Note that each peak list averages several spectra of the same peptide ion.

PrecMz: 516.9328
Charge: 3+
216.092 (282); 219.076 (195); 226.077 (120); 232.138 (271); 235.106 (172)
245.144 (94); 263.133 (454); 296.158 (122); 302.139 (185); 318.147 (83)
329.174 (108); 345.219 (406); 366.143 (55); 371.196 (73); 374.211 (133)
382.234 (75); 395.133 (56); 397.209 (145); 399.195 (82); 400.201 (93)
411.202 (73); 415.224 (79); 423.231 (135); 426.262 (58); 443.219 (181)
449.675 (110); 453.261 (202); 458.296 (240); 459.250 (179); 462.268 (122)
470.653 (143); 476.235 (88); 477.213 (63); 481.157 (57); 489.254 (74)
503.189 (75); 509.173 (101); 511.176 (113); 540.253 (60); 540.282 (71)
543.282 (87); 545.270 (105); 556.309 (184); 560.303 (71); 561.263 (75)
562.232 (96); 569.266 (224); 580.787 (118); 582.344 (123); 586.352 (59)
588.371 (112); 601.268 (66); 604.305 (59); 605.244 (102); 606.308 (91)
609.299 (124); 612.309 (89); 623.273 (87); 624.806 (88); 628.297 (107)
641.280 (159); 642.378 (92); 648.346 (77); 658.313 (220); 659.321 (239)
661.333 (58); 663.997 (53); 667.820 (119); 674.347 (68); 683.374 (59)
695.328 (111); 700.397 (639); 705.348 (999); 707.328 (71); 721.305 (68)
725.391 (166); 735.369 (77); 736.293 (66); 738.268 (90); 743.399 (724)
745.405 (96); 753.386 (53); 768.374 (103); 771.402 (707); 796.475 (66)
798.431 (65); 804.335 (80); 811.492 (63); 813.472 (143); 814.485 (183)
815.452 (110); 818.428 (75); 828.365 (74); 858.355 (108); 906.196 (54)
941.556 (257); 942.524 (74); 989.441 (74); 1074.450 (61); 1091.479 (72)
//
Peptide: DMDFVQLNQLIGR
Estimated confidence: confident
Competing matches: -
Formula: C67H109N19O21S; Share of listed intensity explained: 19%; Cleavages seen: 8 of 12; Residues whose order the peaks leave open: D1-F4, G12-R13
Peak annotations:
  232.14 y2
  345.22 y3
  458.30 y4
  586.35 y5
  700.40 y6
  813.47 y7
  941.56 y8
  509.17 b4
  736.29 b6
  1091.48 b9
  683.37 y6-NH3
  796.48 y7-NH3
  1074.45 b9-NH3
  219.08 a2

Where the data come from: Source species: Zea mays. Peptide fragmentation: CID.